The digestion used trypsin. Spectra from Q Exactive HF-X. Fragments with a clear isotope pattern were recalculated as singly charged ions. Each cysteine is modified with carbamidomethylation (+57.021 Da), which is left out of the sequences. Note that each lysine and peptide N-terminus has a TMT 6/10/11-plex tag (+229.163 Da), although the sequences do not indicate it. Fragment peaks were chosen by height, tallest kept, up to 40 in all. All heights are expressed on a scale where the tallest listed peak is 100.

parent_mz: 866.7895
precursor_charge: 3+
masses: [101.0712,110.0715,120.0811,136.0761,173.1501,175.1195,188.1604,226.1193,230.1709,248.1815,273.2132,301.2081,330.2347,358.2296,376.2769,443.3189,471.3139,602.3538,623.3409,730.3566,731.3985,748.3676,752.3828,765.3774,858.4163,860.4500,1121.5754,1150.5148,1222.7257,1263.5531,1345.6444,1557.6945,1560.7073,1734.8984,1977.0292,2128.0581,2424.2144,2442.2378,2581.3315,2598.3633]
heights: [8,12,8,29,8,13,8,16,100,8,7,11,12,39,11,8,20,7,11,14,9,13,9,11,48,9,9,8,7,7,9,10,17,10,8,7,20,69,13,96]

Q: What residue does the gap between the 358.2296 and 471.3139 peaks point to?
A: The spacing of 113.0843 matches leucine or isoleucine (L/I), whose residue mass is 113.0841.

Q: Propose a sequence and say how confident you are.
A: QIMEECENLKLECSK
Probability: 99%

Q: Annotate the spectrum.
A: 376.2769 y_1 | 623.3409 y_3 | 752.3828 y_4 | 1222.7257 y_6 | 2128.0581 y_13 | 358.2296 b_1 | 471.3139 b_2 | 602.3538 b_3 | 731.3985 b_4 | 1263.5531 b_8 | 330.2347 a_1 | 443.3189 a_2 | 2598.3633 prec | 101.0712 Q immonium | 230.1709 whole tag